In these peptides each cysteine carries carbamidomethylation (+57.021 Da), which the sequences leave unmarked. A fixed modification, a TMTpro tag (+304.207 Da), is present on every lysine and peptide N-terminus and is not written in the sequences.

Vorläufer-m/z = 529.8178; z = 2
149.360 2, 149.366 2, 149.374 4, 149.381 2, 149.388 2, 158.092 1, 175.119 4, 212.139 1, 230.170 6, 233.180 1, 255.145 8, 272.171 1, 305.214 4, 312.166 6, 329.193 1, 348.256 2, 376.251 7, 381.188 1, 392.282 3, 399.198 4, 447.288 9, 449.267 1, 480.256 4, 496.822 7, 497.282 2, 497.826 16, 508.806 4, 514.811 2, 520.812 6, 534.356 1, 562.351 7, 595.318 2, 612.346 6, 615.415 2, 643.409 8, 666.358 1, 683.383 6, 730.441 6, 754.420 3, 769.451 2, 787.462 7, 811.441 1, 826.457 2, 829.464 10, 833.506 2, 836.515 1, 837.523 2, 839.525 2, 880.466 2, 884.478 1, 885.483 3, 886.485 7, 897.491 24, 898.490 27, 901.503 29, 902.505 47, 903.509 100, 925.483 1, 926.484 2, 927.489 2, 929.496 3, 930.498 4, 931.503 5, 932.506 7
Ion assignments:
- y1 +R, 175.119
- y2 +P, 272.171
- y3 +G, 329.193
- y6 +PVS, 612.346
- y7 +A, 683.383
- b1 +A, 376.251
- b2 +A, 447.288
- b4 +PV, 643.409
- b5 +S, 730.441
- b6 +G, 787.462
- y1-NH3, 158.092
- y2-NH3, 255.145
- y3-NH3, 312.166
- y4-NH3, 399.198
- y5-H2O, 497.282
- y6-NH3, 595.318
- y7-NH3, 666.358
- b6-H2O, 769.451
- a1, 348.256
- a4, 615.415
- prec-H2O++, 520.812
- tag ion, 305.214
Peptide matches:
1. AAPVSGPR (0.99)
Modified residues: only the fixed ones; Molecular formula: C40[13C]7H80N12[15N]2O13; Monoisotopic mass: 1057.6205 Da; Matched intensity: 21%; Cleavages seen: 6 of 7; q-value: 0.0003; Source protein: Protein LTV1 homolog (LTV1, Q96GA3); Measured neutral mass: 1057.621 Da; Residues the ladder does not order: P3-V4

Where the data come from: Sample source (organism): Homo sapiens. Experimental condition: strain: GSC456; material: glioblastoma stem cells; health: glioblastoma; fraction: 04. Enzyme used for proteolysis: trypsin. Acquired on Orbitrap Fusion Lumos with HCD.